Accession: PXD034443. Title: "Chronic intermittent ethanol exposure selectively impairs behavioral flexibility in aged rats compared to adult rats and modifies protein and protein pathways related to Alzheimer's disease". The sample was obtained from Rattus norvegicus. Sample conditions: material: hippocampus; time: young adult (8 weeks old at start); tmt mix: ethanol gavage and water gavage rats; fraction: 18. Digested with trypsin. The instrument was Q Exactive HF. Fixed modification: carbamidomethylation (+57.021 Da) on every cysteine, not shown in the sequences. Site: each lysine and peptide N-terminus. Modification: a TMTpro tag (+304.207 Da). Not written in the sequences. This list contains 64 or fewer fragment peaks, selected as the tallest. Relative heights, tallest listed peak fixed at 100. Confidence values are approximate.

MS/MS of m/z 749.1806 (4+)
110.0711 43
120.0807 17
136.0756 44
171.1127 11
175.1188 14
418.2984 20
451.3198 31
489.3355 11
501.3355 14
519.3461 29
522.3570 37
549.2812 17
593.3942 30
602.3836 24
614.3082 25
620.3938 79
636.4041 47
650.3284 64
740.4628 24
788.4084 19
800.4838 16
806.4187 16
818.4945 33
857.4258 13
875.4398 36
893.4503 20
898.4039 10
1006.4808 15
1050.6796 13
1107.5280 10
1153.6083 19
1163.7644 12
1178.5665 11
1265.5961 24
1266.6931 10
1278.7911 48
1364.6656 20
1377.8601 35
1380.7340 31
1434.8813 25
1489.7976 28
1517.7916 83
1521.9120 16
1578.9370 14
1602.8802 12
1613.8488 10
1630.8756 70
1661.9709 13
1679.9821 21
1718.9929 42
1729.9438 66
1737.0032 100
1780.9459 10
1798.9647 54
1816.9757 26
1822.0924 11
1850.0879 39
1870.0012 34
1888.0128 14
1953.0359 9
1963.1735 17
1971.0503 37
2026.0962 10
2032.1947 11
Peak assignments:
ion	m/z
y1	451.3198
y2	522.3570
y3	593.3942
y4	740.4628
b4	1050.6796
b5	1163.7644
b6	1278.7911
b7	1377.8601
b8	1434.8813
b9	1521.9120
b10	1578.9370
b11	1679.9821
b12	1737.0032
b13	1850.0879
b14	1963.1735
b11-H2O	1661.9709
b12-H2O	1718.9929
a13	1822.0924
F immonium	120.0807
Sequence: DKVVLDVGSGTGILCMFAAK
Match probability: 99%
Modifications: only the fixed ones
Calculated mass: 2992.6911 Da
Mass error: +0.7 ppm
Matched intensity: 31%
Bonds covered: 15 of 19
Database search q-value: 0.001